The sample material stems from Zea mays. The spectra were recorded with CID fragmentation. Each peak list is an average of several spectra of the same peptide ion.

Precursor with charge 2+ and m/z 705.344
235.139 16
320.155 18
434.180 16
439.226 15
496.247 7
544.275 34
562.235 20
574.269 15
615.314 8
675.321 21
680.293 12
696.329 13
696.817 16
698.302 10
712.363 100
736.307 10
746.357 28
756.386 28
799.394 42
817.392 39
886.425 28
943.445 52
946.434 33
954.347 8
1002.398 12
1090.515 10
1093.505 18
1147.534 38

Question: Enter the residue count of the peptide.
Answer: Residues: 14.

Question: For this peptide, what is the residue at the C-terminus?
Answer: Arginine, written R.

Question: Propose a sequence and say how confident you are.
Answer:
- YVGFGSSPAPSANR, confident

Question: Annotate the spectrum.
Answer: 712.363 (y7); 943.445 (y10); 799.394 (y8); 1147.534 (y12); 544.275 (y5); 886.425 (y9); 320.155 (b3); 696.817 (precursor-NH3++); 235.139 (a2); 574.269 (y12++); 696.329 (precursor-H2O++); 680.293 (b7-H2O); 698.302 (b7); 1090.515 (y11); 615.314 (y6)